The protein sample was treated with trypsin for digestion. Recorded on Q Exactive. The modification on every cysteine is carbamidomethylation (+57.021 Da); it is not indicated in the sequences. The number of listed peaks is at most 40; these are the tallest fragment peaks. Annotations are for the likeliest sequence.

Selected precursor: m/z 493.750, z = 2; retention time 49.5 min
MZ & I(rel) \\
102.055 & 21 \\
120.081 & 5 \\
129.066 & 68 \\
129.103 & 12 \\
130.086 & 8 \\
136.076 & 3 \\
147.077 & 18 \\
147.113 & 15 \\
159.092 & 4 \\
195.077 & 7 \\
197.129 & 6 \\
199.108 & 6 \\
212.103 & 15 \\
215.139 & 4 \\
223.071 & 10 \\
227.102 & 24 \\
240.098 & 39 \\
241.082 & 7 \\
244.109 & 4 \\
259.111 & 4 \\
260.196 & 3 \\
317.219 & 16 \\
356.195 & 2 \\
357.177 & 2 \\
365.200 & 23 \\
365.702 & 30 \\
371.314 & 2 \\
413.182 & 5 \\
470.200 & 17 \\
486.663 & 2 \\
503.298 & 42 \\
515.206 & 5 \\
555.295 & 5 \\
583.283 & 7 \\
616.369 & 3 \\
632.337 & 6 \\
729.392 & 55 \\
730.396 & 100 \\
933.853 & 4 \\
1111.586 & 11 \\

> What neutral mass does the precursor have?
985.485 Da, found by subtracting 1.00728 from the m/z and multiplying the difference by 2.

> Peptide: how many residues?
A total of 8 residues.

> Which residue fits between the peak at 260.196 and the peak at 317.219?
That is a gap of 57.023, so it matches glycine (G) (residue mass 57.021).

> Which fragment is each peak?
147.113 y1 +K, 260.196 y2 +I, 317.219 y3 +G, 503.298 y4 +W, 632.337 y5 +E, 729.392 y6 +P, 365.200 y6²⁺, 129.103 y1-H2O, 130.086 y1-NH3, 356.195 y6-H2O²⁺, 240.098 b2-H2O, 241.082 b2-NH3, 102.055 a1, 413.182 internal PEW, 470.200 internal PEWG, 583.283 internal PEWGI, 159.092 W immonium

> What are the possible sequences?
1) EQPEWGIK	almost certain